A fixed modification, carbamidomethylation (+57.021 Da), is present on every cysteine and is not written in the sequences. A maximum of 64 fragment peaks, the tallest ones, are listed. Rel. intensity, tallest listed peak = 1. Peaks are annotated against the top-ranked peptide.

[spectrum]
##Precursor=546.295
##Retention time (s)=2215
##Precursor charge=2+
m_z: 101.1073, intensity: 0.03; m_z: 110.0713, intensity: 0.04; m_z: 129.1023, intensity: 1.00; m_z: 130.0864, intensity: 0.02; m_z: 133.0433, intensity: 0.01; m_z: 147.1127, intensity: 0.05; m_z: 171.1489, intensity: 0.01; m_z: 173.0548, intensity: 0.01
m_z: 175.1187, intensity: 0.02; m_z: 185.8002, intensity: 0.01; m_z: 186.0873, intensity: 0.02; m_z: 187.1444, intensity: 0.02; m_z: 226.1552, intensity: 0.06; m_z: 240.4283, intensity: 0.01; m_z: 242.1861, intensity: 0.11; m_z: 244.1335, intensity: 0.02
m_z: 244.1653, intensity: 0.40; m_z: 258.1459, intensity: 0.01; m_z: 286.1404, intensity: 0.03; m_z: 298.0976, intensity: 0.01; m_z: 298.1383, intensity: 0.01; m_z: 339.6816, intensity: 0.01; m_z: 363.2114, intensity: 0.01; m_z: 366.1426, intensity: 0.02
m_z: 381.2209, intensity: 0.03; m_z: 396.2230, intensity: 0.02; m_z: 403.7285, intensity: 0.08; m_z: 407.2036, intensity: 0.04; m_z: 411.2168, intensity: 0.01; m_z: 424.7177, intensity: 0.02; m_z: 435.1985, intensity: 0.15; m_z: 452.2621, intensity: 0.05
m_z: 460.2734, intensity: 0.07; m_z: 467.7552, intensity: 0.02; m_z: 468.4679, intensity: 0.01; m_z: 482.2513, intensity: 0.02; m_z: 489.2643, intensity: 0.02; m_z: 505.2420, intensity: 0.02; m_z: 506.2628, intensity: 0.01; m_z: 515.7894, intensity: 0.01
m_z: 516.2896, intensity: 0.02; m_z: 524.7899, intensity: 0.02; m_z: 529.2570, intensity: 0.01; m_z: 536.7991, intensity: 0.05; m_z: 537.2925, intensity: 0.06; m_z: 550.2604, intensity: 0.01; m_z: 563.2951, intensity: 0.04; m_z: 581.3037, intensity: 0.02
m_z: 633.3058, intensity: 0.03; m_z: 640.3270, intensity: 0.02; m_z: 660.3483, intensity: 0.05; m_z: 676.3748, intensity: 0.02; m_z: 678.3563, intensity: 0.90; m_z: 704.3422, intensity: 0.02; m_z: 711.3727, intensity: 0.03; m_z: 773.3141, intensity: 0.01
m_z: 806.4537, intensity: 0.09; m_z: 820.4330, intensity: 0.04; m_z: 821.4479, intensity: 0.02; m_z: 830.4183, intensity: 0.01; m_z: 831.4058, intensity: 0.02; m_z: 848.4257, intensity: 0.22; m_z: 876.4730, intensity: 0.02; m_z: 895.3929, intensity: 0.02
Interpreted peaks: 101.1073 -> imm K; 110.0713 -> imm H; 129.1023 -> y1-H2O; 130.0864 -> y1-NH3; 147.1127 -> y1; 173.0548 -> b2; 226.1552 -> y2-H2O; 242.1861 -> IK internal; 244.1653 -> y2; 258.1459 -> a3; 286.1404 -> b3; 298.1383 -> PEA internal; 339.6816 -> y6 2+; 363.2114 -> y3-H2O; 381.2209 -> y3; 396.2230 -> b4-H2O; 403.7285 -> y7 2+; 424.7177 -> b8 2+; 435.1985 -> PEAH internal; 452.2621 -> y4; 460.2734 -> y8 2+; 537.2925 -> p-H2O 2+; 563.2951 -> y5-H2O; 581.3037 -> y5; 640.3270 -> b6; 660.3483 -> y6-H2O; 678.3563 -> y6; 711.3727 -> b7; 806.4537 -> y7; 820.4330 -> a8; 830.4183 -> b8-H2O; 831.4058 -> b8-NH3; 848.4257 -> b8
Possible identities: {"GDIKPEAHPK": 0.99}
Modifications: none
Molecular formula: C48H78N14O15
Calculated monoisotopic mass: 1090.5771 Da
Backbone bonds with an ion: 8 of 9
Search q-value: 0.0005
Measured neutral mass: 1090.575 Da
Order not fixed by the main ion series: G1-D2

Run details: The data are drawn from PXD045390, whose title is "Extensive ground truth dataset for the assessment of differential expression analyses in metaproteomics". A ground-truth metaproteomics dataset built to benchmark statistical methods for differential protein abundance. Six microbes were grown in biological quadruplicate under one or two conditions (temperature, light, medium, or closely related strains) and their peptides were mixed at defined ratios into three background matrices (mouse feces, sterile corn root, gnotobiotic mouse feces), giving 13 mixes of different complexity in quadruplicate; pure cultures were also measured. The peptides result from digestion with trypsin. These are HCD spectra acquired on Orbitrap Exploris 480.